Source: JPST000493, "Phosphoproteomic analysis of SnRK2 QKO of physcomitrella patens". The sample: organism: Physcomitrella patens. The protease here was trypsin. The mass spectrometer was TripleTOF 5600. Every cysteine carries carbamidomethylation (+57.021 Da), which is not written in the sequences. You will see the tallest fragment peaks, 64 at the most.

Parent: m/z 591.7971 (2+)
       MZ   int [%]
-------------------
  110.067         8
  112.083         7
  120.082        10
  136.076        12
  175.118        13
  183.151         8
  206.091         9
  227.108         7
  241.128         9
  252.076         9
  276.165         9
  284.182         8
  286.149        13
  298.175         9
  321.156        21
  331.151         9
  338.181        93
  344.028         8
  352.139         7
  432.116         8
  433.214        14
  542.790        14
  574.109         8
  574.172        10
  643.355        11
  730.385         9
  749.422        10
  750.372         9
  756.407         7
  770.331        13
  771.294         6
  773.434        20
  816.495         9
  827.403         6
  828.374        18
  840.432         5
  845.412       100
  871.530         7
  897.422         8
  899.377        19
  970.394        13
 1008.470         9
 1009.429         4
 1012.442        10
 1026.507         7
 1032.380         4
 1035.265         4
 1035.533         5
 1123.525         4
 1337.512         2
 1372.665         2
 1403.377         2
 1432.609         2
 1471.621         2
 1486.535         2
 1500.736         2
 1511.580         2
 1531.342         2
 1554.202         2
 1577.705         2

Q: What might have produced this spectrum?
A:
1. REFPLSDYR, 0.99

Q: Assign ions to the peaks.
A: 845.412 = b7; 338.181 = y2; 321.156 = y2-NH3; 828.374 = b7-NH3; 433.214 = b3; 286.149 = b2; 175.118 = y1; 136.076 = imm. Y; 643.355 = b5; 120.082 = imm. F; 750.372 = y6; 1008.470 = b8; 298.175 = int. PLS; 730.385 = b6; 827.403 = b7-H2O